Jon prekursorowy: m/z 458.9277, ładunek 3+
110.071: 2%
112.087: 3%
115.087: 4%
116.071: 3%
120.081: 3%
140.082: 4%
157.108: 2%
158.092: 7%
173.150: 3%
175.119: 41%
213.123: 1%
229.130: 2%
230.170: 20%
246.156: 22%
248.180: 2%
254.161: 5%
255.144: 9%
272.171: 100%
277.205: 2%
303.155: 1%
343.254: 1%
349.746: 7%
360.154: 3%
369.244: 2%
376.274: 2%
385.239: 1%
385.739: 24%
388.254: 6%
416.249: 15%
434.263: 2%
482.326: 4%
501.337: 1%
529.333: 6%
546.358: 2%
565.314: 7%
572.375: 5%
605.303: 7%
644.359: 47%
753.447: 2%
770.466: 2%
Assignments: 175.119 = y1 +R | 246.156 = y2 +A | 605.303 = y5 +PFD | 303.155 = y5++ | 770.466 = b5 | 385.739 = b5++ | 434.263 = b6++ +P | 565.314 = b8++ +FD | 157.108 = y1-H2O | 158.092 = y1-NH3 | 229.130 = y2-NH3 | 482.326 = b2-NH3 | 753.447 = b5-NH3 | 360.154 = int DPF | 112.087 = Imm-R-NH3 | 120.081 = Imm-F | 230.170 = intact tag
Top candidate: [+229.1629]-RLVGDPFDAR [0.90]
Molecular formula: C58[13C]4H100N17[15N]O17; Monoisotopic mass: 1373.7618 Da; Mass error: -0.4 ppm; Explained intensity: 40%; Backbone bonds with an ion: 4 of 9; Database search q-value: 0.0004; Neutral mass: 1373.761 Da; Order not fixed by the main ion series: R1-D5, F7-D8

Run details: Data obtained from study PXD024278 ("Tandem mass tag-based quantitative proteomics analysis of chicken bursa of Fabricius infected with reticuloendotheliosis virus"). Species of origin: Gallus gallus. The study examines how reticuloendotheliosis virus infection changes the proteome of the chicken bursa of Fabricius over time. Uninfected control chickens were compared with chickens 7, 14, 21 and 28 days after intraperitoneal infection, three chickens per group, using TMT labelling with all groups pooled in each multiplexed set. Recorded for this sample: strain: specific-pathogen-free chicken; material: bursa of Fabricius; fraction: 5. The digest was prepared with trypsin. MS instrument: Q Exactive Plus | fragmentation: HCD.